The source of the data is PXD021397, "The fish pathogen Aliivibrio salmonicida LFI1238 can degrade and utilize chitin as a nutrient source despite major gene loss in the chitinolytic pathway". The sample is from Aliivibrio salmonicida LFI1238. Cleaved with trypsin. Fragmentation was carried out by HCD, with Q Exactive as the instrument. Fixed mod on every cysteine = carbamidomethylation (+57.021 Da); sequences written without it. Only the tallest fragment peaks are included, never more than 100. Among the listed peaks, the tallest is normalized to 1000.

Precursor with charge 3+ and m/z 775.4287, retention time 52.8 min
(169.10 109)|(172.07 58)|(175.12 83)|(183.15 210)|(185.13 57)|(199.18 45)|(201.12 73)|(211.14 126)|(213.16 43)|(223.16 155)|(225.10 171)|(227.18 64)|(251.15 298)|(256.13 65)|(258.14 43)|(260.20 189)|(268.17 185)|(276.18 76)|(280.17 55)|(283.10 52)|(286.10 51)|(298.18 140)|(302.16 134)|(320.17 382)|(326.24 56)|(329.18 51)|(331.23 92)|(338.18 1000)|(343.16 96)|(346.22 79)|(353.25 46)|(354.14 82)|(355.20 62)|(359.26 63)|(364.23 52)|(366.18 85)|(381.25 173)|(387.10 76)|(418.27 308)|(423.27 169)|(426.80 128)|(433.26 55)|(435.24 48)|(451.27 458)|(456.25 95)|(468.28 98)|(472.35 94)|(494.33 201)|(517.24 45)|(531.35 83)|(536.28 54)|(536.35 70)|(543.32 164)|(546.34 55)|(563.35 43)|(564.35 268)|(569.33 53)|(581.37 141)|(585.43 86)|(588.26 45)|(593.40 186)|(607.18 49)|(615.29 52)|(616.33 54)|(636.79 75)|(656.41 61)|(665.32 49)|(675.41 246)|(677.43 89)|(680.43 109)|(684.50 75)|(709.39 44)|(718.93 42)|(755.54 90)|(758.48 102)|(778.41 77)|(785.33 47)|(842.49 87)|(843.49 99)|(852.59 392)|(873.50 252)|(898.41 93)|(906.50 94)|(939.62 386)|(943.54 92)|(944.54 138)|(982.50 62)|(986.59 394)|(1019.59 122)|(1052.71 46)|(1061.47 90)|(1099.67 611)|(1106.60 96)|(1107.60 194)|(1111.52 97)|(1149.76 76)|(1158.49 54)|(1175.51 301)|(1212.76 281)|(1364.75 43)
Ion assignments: [(338.18, "internal-ISH"), (451.27, "internal-ISHL"), (852.59, "y8+"), (939.62, "y9+"), (320.17, "internal-ISH-H2O"), (1175.51, "b10+"), (494.33, "internal-PAVLL"), (260.20, "y2+"), (593.40, "internal-PAVLLV"), (268.17, "internal-PAV"), (381.25, "internal-PAVL"), (298.18, "internal-PLS"), (426.80, "y8++"), (1111.52, "b10-CH4SO+"), (472.35, "y4+"), (898.41, "b8+"), (755.54, "y7+"), (1061.47, "b9+"), (585.43, "y5+"), (1149.76, "y11+"), (684.50, "y6+"), (636.79, "b11++"), (256.13, "internal-SPA"), (359.26, "y3+"), (355.20, "internal-SPAV"), (172.07, "b2+"), (326.24, "internal-VLL"), (280.17, "internal-PLS-H2O"), (1158.49, "b10-NH3+"), (283.10, "b3-H2O+"), (785.33, "b7+"), (1052.71, "y10+"), (588.26, "b10++")]
Candidate peptides:
- GNEM(ox)ISHLYNPLSPAVLLVIK	0.99
Calculated monoisotopic mass: 2323.2610 Da; Error: +1.4 ppm; Bond coverage: 14 of 20; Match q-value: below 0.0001; Species: Aliivibrio salmonicida; Measured neutral mass: 2323.264 Da; Stretches of unproven order: G1-N2, E3-H7, I20-K21
Likely also present: LASGLYTWLPTGLR, charge 2, m/z 774.43; its peaks: y1+ 175.12, b2+ 185.13, b4+ 329.18, y5+ 543.32, y6+ 656.41, y7+ 842.49, y8+ 943.54, y9+ 1106.60